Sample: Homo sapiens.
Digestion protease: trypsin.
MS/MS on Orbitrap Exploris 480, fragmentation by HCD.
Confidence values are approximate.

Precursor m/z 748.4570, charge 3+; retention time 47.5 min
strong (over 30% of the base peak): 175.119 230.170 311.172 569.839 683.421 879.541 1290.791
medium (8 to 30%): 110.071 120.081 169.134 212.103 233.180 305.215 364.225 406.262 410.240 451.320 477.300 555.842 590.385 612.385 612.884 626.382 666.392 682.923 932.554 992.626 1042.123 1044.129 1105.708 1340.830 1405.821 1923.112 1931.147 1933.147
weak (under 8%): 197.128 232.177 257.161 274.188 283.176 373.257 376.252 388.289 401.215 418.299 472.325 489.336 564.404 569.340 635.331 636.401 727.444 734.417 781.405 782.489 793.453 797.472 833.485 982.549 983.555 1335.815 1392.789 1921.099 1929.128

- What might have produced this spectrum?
  (+304.21)-TK(+304.21)DGQILPVPNVVVR
Certainty: 99%
Other possibilities: n/a

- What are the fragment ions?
  - 175.119: y1
- 274.188: y2
- 373.257: y3
- 472.325: y4
- 683.421: y6
- 782.489: y7
- 879.541: y8
- 992.626: y9
- 1105.708: y10
- 1290.791: y12
- 1405.821: y13
- 406.262: b1
- 477.300: b3^2+
- 569.839: b5^2+
- 626.382: b6^2+
- 682.923: b7^2+
- 257.161: y2-NH3
- 569.340: y5-NH3
- 666.392: y6-NH3
- 169.134: PV-CO internal
- 197.128: PV internal
- 212.103: PN internal
- 311.172: VPN internal
- 410.240: VPNV internal
- 305.215: whole tag

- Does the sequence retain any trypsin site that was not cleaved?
  1, after K2.

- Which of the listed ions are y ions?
  y1, y2, y3, y4, y6, y7, y8, y9, y10, y12 and y13.

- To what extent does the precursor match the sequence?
  That is an error of -7.4 ppm, since the calculated m/z is 748.4626.

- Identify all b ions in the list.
  b1, b3, b5, b6 and b7.